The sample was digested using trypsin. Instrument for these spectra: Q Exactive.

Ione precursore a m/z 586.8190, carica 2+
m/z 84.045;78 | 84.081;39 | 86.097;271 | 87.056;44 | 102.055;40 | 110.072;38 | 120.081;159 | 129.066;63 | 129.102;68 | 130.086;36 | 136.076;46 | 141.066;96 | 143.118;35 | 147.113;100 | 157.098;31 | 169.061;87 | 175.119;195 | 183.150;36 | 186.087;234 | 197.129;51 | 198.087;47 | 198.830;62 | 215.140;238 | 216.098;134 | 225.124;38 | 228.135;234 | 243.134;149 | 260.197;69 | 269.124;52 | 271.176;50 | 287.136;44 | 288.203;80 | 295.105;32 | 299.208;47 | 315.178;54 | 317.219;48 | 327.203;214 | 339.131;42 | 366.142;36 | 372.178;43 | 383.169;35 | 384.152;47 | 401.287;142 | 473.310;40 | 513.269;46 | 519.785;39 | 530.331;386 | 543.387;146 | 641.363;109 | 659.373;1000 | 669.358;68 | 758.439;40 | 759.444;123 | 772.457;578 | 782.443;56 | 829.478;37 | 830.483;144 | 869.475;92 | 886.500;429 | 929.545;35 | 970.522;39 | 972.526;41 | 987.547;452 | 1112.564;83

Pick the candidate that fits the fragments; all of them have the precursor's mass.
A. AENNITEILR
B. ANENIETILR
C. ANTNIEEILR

C

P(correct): 0.99
Ion assignments:
mz,ion
84.05,immonium E-H2O
86.10,immonium L/I
87.06,immonium N
102.06,immonium E
169.06,b2-NH3
175.12,y1
186.09,b2
198.09,int. NT-H2O
216.10,int. NT
228.14,int. NI
269.12,b3-H2O
271.18,y2-NH3
287.14,b3
288.20,y2
372.18,int. IEE
383.17,b4-H2O
384.15,b4-NH3
401.29,y3
530.33,y4
641.36,y5-H2O
659.37,y5
772.46,y6
869.48,y7-NH3
886.50,y7
970.52,y8-NH3
987.55,y8
Likely co-fragmented peptide: ELVAGDIGVAVK, charge 2, m/z 585.84; its peaks: y1 147.11, b2 243.13, y3 317.22, y5 473.31, y8 758.44, y9 829.48